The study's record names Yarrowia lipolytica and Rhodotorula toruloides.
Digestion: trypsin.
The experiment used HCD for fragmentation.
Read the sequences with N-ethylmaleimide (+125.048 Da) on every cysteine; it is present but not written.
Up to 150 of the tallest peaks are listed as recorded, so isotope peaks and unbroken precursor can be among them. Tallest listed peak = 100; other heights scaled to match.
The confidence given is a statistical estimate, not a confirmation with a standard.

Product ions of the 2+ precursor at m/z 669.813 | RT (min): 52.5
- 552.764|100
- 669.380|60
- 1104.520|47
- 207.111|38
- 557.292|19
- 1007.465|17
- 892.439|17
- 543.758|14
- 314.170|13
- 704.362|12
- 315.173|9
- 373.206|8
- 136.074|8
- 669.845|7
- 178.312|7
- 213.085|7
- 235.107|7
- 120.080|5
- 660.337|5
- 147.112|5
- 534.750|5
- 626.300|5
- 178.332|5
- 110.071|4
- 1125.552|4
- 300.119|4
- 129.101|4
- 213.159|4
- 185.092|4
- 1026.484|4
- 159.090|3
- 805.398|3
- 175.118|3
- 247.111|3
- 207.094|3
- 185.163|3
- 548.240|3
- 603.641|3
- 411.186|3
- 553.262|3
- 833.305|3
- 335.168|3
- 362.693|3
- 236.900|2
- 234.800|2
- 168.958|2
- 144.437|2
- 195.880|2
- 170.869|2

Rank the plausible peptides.
SFPDSTFPSPEK - confident

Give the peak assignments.
Imm-F at 120.080; y1-H2O at 129.101; y1 at 147.112; internal-PS at 185.092; a2 at 207.111; internal-PD at 213.085; b2 at 235.107; internal-PDS at 300.119; y3 at 373.206; internal-PSPE at 411.186; y10-H2O^2 at 543.758; y10^2 at 552.764; y10^2 iso1 at 553.262; y5 at 557.292; y11^2 at 626.300; y6 at 704.362; y7 at 805.398; y8 at 892.439; y9 at 1007.465; y10 at 1104.520

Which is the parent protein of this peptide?
Protein farnesyltransferase/geranylgeranyltransferase type-1 subunit alpha (RHTO0S_10e01068g, A0A061B4D6, Rhodotorula toruloides), residues 166 to 177 (not unique: other genes encoding it, 1).